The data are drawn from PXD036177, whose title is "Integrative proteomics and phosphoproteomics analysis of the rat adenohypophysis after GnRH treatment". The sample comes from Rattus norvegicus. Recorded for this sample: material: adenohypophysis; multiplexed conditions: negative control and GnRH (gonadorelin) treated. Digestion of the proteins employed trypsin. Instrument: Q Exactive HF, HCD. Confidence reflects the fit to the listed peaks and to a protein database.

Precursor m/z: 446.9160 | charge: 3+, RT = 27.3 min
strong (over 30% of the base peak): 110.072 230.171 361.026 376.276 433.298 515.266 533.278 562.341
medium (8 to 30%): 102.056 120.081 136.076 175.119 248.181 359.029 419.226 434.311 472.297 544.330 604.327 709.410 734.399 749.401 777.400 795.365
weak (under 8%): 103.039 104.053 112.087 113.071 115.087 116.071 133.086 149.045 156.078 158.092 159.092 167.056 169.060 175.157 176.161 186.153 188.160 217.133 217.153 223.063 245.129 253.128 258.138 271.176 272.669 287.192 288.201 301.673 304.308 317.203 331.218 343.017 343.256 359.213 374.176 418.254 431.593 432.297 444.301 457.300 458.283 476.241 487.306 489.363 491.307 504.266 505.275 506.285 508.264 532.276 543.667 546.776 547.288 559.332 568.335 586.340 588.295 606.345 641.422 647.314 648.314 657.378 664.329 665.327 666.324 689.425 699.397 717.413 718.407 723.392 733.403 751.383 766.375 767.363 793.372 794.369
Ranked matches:
* [+229.1629]-SESPFEGK[+229.1629] (98%)
Mods: a TMT 6/10/11-plex tag on the N-terminus and a TMT 6/10/11-plex tag on K8; Chemical formula: C54[13C]8H97N11[15N]2O19; Theoretical neutral mass: 1337.7233 Da; Precursor mass error: +2.2 ppm; Bond coverage: 6 of 7; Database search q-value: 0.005
Fragment matches:
mz,ion
533.278,b3+
433.298,y2+
376.276,y1+
562.341,y3+
230.171,cleaved tag
515.266,b3-H2O+
102.056,Imm-E
120.081,Imm-F
777.400,b5+
544.330,y3-H2O+
749.401,a5+
709.410,y4+
418.254,a2+
217.133,int PF-CO
317.203,b1+
245.129,int PF
217.153,y2++
272.669,y3-H2O++